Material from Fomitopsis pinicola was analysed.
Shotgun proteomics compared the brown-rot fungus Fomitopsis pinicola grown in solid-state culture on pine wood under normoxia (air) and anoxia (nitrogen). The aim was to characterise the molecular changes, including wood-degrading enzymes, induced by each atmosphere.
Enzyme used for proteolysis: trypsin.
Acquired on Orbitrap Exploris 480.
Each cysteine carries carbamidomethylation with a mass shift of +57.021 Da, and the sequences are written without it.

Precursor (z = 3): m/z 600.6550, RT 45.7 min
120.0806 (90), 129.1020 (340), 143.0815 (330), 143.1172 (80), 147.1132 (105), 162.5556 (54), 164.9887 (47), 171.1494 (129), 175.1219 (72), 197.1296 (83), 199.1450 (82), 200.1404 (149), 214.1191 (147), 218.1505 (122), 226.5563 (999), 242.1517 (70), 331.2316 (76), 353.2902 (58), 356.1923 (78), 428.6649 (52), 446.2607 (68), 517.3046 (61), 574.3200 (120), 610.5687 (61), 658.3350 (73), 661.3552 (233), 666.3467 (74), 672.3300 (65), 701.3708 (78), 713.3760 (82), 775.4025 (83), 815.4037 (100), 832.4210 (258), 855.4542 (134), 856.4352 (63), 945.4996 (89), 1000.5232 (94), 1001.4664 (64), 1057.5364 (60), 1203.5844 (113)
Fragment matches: y1 +K (147.1132), y2 +A (218.1505), y3 +L (331.2316), y4 +D (446.2607), y5 +A (517.3046), y6 +G (574.3200), y7 +S (661.3552), y8 +N (775.4025), y9 +G (832.4210), y10 +L (945.4996), y12 +EE (1203.5844), y13^2 +K (666.3467), b2 +AA (143.0815), b3 +V (242.1517), b4 +N (356.1923), b8 (855.4542), y1-18 (129.1020), y2-18 (200.1404), y9-17 (815.4037), y11-17 (1057.5364), y17-17^2 (856.4352), internal VN (214.1191)
Putative peptide: AAVNIKEELGNSGADLAK
Certainty: 99%
Modified residues: none | Chemical formula: C76H130N22O28 | Calculated monoisotopic mass: 1798.9425 Da | Intensity explained: 56% | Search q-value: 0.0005 | Measured neutral mass: 1798.943 Da | Specificity: one end was not made by the enzyme